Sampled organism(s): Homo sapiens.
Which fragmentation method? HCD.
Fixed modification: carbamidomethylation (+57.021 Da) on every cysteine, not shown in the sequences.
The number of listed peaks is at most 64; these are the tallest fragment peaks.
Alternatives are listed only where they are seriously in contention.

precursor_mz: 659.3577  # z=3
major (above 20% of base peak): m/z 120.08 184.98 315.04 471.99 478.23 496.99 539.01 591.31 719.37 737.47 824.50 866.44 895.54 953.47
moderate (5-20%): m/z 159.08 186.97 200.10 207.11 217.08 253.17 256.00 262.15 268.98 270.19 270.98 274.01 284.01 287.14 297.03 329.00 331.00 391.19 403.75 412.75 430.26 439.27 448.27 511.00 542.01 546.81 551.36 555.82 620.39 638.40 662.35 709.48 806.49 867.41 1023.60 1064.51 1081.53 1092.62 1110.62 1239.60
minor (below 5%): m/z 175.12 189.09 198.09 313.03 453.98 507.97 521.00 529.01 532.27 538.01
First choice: LRPLASVSAQSFGALSESR
Posterior probability: 0.99
Modifications: none; Molecular formula: C85H142N26O28; Precursor error: +1.3 ppm; Explained intensity: 64%; Source protein: E3 ubiquitin-protein ligase RNF13 (RNF13, O43567); Residues: 312-330; Protein's organism: Homo sapiens; Precursor neutral mass: 1975.051 Da; Residues the ladder does not order: L1-R2, P3-A5
What each peak is: 120.08 = Imm-F; 159.08 = int. AS; 175.12 = y1; 189.09 = int. SE-CO; 200.10 = int. AQ; 217.08 = int. SE; 253.17 = b2-NH3; 262.15 = y2; 270.19 = b2; 287.14 = int. SAQ; 391.19 = y3; 403.75 = b8-H2O^2+; 412.75 = b8^2+; 439.27 = b9-H2O^2+; 448.27 = b9^2+; 478.23 = y4; 546.81 = b11-H2O^2+; 551.36 = b5; 555.82 = b11^2+; 591.31 = y5; 620.39 = b6-H2O; 638.40 = b6; 662.35 = y6; 709.48 = a7; 719.37 = y7; 737.47 = b7; 806.49 = b8-H2O; 824.50 = b8; 866.44 = y8; 895.54 = b9; 953.47 = y9; 1023.60 = b10; 1064.51 = y10-NH3; 1081.53 = y10; 1092.62 = b11-H2O; 1110.62 = b11; 1239.60 = y12